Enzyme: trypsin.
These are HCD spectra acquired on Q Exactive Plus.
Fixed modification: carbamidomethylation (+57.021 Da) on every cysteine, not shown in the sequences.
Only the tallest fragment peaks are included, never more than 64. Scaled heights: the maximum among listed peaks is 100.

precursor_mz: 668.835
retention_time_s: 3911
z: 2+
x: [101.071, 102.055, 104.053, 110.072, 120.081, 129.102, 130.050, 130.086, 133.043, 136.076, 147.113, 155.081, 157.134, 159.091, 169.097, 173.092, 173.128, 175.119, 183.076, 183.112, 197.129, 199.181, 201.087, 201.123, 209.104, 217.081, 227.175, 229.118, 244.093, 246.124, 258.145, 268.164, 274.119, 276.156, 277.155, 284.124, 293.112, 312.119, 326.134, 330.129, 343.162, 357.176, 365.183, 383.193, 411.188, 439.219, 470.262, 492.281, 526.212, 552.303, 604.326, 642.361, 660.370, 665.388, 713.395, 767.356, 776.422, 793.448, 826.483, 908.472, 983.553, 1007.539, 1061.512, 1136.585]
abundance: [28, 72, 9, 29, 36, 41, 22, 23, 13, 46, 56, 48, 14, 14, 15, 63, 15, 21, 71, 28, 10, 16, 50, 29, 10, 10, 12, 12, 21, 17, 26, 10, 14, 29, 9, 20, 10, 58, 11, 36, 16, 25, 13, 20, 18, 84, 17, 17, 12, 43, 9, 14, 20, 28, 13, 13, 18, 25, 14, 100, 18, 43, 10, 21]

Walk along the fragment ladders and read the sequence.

Taking the precursor at m/z 668.835 with its charge of 2+, we get a neutral mass of 1335.655 Da.

y series, read from the C-terminus, beginning at water plus a proton (19.018):
y1 147.113: +128.095 = K
y2 276.156: +129.043 = E
y3 439.219: +163.063 = Y
y4 552.303: +113.084 = L/I
y5 665.388: +113.085 = L/I
y6 793.448: +128.060 = Q
y7 908.472: +115.024 = D
y8 1007.539: +99.067 = V
y9 1136.585: +129.046 = E
From the end of the y ladder to the whole peptide (MH+): 200.08 = a gap that may be A + E (this step gives no order)

Start at 1.007 (a proton) and follow the b series from the N-terminus:
b2 201.087: +200.080 = a gap that may be A + E (this step gives no order)
b3 330.129: +129.042 = E
b 1061.512: +731.383 = a gap, left open
Taking water and the last b ion from MH+ leaves 257.14 = a gap that may be E + K, or R + T (this step gives no order)

So far the sequence reads [200.080]EVDQLLYEK, with masses in place of the unread parts. I and L are not distinguished.

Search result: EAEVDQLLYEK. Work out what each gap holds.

The gap of 200.080 is EA, calculated 200.080.
Total: 1335.656 Da calculated, 1335.655 Da from the precursor.

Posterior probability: 0.99
Fragment annotation:
- Q immonium, 101.071
- a1+, 102.055
- y1-H2O+, 129.102
- y1-NH3+, 130.086
- Y immonium, 136.076
- y1+, 147.113
- a2+, 173.092
- b2-H2O+, 183.076
- int. LL-CO, 199.181
- b2+, 201.087
- int. EV-CO, 201.123
- int. LL, 227.175
- int. EV, 229.118
- int. DQ, 244.093
- y2-H2O+, 258.145
- y2+, 276.156
- int. LY, 277.155
- int. YE, 293.112
- b3-H2O+, 312.119
- b3+, 330.129
- int. VDQ, 343.162
- int. DQL, 357.176
- b4-H2O+, 411.188
- y3+, 439.219
- int. DQLL, 470.262
- b5-H2O+, 526.212
- y4+, 552.303
- y5+, 665.388
- b7-H2O+, 767.356
- y6-NH3+, 776.422
- y6+, 793.448
- y7+, 908.472
- y8+, 1007.539
- b9+, 1061.512
- y9+, 1136.585